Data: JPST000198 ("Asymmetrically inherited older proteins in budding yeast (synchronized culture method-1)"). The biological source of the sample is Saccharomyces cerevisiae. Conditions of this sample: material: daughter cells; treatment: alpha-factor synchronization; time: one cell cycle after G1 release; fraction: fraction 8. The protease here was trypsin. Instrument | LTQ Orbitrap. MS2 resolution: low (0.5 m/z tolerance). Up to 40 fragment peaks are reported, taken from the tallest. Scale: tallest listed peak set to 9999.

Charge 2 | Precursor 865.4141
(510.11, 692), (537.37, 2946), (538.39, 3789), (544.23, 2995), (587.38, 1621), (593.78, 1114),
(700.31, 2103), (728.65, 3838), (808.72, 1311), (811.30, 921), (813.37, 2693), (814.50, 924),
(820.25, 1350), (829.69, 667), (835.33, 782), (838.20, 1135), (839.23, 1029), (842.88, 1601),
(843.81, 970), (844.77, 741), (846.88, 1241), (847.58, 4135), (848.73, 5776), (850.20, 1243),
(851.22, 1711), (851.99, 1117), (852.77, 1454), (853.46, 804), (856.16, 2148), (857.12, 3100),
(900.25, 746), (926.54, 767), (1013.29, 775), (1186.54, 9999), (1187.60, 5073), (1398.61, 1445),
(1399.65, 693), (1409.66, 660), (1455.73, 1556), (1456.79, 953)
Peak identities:
m/z 587.38: y5
m/z 700.31: y6
m/z 813.37: y7
m/z 926.54: y8
m/z 1186.54: y10
m/z 593.78: y10^2
m/z 1398.61: y12
m/z 1455.73: y13
m/z 728.65: y13^2
m/z 808.72: y14^2
m/z 544.23: b5
m/z 1409.66: b12
m/z 900.25: b8-NH3
m/z 1013.29: b9-NH3
m/z 856.16: precursor-H2O^2
m/z 814.50: y7 isotope
m/z 1187.60: y10 isotope
m/z 1399.65: y12 isotope
m/z 1456.79: y13 isotope
Suggested sequence: NC[Carbamidomethyl]GPDPYIIIHESSK (99%)
PTMs: carbamidomethylation on C2
Elemental formula: C75H116N20O25S
Calculated monoisotopic mass: 1728.8141 Da
Explained intensity: 53%
Bonds covered: 9 of 14
Source protein: Minichromosome maintenance protein 5 (MCM5, P29496)
Residues: 235-249
Protein's organism: Saccharomyces cerevisiae
Stretches of unproven order: P4-D5, P6-Y7, H11-E12, S13-K15